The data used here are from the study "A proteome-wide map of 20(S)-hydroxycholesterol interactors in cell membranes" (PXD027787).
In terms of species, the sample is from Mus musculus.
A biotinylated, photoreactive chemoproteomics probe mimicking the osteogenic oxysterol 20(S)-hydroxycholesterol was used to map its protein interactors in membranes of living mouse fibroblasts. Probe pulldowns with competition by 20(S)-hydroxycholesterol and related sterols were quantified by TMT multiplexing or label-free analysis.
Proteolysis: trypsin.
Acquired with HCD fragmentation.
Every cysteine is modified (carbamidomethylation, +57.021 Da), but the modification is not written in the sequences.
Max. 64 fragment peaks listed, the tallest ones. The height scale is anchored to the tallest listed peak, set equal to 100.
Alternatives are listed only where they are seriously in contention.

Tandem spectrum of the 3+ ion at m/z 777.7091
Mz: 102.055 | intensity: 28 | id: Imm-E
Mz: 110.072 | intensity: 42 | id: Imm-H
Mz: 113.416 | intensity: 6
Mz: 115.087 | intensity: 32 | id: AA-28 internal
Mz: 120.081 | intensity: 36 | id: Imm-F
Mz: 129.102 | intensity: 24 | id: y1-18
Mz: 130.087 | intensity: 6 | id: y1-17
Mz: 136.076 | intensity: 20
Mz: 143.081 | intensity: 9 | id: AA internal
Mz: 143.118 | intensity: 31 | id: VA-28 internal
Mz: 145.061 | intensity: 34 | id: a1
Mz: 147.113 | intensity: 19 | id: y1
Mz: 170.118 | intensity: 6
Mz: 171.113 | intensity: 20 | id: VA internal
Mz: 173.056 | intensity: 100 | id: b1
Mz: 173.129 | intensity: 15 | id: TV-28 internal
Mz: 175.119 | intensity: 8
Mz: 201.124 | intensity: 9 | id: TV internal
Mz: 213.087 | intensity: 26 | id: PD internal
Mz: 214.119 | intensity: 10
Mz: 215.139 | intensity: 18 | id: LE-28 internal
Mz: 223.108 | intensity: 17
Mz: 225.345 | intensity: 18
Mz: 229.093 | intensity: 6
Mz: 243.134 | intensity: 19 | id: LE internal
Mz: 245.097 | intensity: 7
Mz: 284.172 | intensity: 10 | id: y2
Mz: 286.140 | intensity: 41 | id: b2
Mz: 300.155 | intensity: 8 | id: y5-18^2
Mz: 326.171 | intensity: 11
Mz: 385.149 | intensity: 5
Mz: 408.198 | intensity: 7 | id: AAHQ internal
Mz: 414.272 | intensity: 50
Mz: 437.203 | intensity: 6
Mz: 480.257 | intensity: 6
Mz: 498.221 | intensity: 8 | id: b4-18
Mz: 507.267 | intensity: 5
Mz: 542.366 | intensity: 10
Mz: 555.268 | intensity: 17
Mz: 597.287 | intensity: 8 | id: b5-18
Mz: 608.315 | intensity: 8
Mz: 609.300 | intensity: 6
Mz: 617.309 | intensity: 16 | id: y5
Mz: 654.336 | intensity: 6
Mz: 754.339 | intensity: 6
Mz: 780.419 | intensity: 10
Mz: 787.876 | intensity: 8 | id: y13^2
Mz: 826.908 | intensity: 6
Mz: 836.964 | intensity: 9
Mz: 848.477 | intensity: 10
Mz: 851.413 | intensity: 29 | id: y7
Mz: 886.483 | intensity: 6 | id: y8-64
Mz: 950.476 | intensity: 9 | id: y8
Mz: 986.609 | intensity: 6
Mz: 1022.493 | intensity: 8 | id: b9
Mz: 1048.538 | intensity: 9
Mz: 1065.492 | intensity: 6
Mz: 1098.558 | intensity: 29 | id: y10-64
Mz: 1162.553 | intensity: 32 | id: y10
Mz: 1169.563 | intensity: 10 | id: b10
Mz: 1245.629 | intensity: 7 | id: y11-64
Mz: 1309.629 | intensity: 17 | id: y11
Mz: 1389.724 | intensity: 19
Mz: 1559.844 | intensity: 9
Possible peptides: {"(+43.01)-ELETVAAHQFPDVSFSM(+15.99)VHK": "strong, 90%"}
Molecular formula: C103H155N27O33S
Share of listed intensity explained: 70%
Bond coverage: 10 of 19
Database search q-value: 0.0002
Protein: BOS complex subunit NCLN (Ncln, Q8VCM8)
Organism: Mus musculus
Observed mass: 2330.105 Da
Order not fixed by the main ion series: E3-A7, H8-Q9, P11-D12, S14-F15, S16-V18